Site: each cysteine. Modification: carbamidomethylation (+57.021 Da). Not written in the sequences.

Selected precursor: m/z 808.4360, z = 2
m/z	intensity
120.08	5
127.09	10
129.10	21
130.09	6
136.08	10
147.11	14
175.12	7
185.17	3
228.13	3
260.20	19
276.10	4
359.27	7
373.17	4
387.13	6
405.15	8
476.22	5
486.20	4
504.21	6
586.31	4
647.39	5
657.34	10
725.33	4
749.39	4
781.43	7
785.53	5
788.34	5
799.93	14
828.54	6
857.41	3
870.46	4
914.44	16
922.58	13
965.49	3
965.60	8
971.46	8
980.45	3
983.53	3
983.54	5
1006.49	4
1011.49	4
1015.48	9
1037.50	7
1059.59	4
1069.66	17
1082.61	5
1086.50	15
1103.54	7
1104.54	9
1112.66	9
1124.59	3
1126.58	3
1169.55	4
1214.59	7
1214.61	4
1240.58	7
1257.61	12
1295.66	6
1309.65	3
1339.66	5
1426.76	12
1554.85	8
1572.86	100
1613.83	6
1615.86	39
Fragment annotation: 147.11 y1, 260.20 y2, 359.27 y3, 828.54 y7, 965.60 y8, 1112.66 y9, 276.10 b3, 405.15 b4, 504.21 b5, 788.34 b7, 1015.48 b9, 1086.50 b10, 1257.61 b11, 129.10 y1-H2O, 130.09 y1-NH3, 387.13 b4-H2O, 486.20 b5-H2O, 1240.58 b11-NH3, 1339.66 b12-NH3, 799.93 p-NH3 2+, 1615.86 p, 373.17 int GSEV, 120.08 Imm-F
Rank 1: MGSEVFHNLAK[+43.0058]VLK
Posterior probability: 0.90
PTMs: carbamylation on K11; Monoisotopic mass: 1614.8552 Da; Mass error: +1.4 ppm; Cleavages seen: 10 of 13; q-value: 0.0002; Observed mass: 1614.857 Da; Stretches of unproven order: M1-S3, N8-L9

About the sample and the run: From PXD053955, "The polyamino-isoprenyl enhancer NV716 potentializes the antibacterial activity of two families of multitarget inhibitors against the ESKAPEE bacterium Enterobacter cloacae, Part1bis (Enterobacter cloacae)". Source organism: Enterobacter cloacae. Protease: trypsin. MS/MS acquired on Q Exactive Plus. Peaks come from MaxQuant's processed lists, in which most multiply charged fragments are given as 1+.